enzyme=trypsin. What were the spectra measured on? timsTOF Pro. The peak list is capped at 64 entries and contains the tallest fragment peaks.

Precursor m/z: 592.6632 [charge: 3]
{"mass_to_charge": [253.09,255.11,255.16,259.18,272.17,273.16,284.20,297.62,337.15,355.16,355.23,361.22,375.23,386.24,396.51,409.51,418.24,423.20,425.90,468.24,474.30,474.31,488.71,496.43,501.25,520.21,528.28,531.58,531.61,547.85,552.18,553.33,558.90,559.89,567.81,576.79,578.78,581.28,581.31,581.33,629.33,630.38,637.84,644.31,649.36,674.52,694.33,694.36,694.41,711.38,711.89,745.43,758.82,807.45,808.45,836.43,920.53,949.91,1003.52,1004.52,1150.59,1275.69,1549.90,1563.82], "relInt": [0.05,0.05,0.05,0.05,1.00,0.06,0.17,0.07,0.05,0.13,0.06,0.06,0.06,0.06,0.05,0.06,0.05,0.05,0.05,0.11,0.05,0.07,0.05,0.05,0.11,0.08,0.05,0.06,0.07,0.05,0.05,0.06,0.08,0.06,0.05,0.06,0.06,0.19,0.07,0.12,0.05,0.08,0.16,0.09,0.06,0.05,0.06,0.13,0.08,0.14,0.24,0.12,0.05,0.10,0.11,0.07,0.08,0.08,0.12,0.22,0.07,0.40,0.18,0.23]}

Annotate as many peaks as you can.
y2 +PR at 272.17, y5 +HGD at 581.28, y6 +I at 694.36, y7 +I at 807.45, y8 +L at 920.53, y12++ at 637.84, y13++ +F at 711.38, y15 +AA at 1563.82, b3 +VLA at 284.20, b4 +A at 355.23, y12-NH3++ at 629.33, internal PAAD at 355.16, internal IHGD at 423.20, internal PAADL at 468.24, internal PAADLI at 581.33

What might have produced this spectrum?
VLAAFPAADLIIHGDPR
Reliability: very high

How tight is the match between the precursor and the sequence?
From the calculated m/z, 592.6649, an error of -2.9 ppm follows.

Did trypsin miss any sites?
No missed cleavages.